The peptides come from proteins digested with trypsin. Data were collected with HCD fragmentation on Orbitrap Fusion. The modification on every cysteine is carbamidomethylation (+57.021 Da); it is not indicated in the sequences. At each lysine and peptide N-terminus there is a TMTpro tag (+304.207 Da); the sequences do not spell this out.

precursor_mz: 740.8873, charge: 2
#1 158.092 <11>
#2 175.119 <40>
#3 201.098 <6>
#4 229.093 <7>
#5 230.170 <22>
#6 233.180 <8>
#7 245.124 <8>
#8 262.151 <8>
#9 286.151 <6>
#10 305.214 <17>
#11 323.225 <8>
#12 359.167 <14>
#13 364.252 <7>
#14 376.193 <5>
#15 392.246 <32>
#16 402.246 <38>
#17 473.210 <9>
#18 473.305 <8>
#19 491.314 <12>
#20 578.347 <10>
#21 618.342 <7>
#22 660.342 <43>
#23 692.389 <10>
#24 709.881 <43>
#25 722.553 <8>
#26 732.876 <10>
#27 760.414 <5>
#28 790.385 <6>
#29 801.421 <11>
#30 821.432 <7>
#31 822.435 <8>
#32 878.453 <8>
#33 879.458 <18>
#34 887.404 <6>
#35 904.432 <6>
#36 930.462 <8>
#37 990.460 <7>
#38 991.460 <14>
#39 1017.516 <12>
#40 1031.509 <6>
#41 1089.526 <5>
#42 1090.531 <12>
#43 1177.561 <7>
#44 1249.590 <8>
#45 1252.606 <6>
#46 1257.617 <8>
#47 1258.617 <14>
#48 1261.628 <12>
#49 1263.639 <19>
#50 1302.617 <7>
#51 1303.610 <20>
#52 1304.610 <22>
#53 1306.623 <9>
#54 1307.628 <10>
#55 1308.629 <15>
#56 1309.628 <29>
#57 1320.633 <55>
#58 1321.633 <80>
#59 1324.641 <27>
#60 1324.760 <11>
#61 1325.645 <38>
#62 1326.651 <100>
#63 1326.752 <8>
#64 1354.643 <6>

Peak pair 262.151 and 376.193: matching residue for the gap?
With a residue mass of 114.043, asparagine (N) matches the gap of 114.042.

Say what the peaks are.
660.342 y6, 175.119 y1, 392.246 b1, 305.214 whole tag, 359.167 y3-NH3, 491.314 b2, 158.092 y1-NH3, 692.389 b4, 578.347 b3, 473.210 y4-NH3, 878.453 b6, 262.151 y2, 473.305 b2-H2O, 245.124 y2-NH3, 364.252 a1, 821.432 b5, 990.460 y9, 376.193 y3, 1089.526 y10

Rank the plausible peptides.
SVSNEGLNNSR - 0.99